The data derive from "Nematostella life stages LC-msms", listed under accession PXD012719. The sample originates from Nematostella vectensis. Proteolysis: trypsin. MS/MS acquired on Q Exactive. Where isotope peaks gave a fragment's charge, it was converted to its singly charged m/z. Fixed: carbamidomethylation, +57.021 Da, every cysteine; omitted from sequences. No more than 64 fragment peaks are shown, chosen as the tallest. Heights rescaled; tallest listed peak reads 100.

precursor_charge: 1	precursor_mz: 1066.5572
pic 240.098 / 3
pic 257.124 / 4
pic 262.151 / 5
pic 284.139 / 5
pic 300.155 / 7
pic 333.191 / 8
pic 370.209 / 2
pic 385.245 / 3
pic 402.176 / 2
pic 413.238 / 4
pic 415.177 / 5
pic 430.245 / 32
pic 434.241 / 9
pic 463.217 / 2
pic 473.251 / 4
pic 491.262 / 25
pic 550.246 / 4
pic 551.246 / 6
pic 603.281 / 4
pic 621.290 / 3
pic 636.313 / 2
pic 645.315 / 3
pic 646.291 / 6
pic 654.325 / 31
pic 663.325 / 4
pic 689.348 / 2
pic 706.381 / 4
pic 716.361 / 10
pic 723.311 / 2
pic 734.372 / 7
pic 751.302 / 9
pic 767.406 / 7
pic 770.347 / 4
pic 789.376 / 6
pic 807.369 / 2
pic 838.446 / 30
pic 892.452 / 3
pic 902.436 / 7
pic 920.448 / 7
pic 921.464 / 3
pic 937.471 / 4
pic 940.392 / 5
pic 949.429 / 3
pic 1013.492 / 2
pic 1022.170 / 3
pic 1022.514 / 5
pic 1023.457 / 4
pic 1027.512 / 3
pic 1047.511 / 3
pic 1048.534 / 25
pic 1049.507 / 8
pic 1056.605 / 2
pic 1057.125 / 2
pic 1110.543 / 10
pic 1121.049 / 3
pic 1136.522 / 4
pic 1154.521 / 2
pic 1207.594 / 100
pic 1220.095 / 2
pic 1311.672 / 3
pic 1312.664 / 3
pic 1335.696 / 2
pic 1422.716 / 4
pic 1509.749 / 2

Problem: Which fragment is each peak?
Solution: 333.19 y2 +WK; 434.24 y3 +T; 491.26 y4 +G; 654.33 y5 +Y; 767.41 y6 +I; 838.45 y7 +A; 300.16 b3 +LDA; 413.24 b4 +I; 734.37 b7 +YGT; 920.45 b8 +W; 473.25 y4-H2O; 636.31 y5-H2O; 716.36 b7-H2O; 902.44 b8-H2O; 385.25 a4; 706.38 a7; 892.45 a8; 1048.53 p-H2O; 463.22 DAIY internal

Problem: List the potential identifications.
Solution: {"LDAIYGTWK": "99%"}